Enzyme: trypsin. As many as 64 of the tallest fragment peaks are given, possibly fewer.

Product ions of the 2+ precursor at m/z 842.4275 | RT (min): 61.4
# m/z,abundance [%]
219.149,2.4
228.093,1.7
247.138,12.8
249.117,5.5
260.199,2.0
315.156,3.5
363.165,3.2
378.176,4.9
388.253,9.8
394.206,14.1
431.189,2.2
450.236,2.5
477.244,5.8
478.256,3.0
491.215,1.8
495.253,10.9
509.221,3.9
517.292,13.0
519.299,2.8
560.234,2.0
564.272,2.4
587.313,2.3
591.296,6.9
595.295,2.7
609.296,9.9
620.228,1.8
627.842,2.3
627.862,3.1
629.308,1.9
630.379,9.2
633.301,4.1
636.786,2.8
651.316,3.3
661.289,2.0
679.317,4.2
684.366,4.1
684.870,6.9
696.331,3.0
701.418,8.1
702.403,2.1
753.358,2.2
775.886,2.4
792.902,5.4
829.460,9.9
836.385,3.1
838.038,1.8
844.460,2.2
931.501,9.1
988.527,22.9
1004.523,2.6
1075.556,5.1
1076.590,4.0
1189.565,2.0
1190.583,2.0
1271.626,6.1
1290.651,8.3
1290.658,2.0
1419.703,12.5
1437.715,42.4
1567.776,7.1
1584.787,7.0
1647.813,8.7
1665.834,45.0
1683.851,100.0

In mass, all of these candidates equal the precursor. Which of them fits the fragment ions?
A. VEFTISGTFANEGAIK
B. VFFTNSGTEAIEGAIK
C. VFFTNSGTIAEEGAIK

Answer: B

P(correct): 99%
Peak labels:
  219.149 a_2
  247.138 b_2
  260.199 y_2
  363.165 internal-FTN
  388.253 y_4
  394.206 b_3
  477.244 b_4-18
  495.253 b_4
  517.292 y_5
  591.296 b_5-18
  595.295 y_12^2
  609.296 b_5
  630.379 y_6
  679.317 b_6-17
  696.331 b_6
  701.418 y_7
  753.358 b_7
  792.902 y_15^2
  836.385 b_8-18
  931.501 y_9
  988.527 y_10
  1075.556 y_11
  1290.651 y_13
  1419.703 y_14-18
  1437.715 y_14
  1567.776 y_15-17
  1584.787 y_15
  1683.851 precursor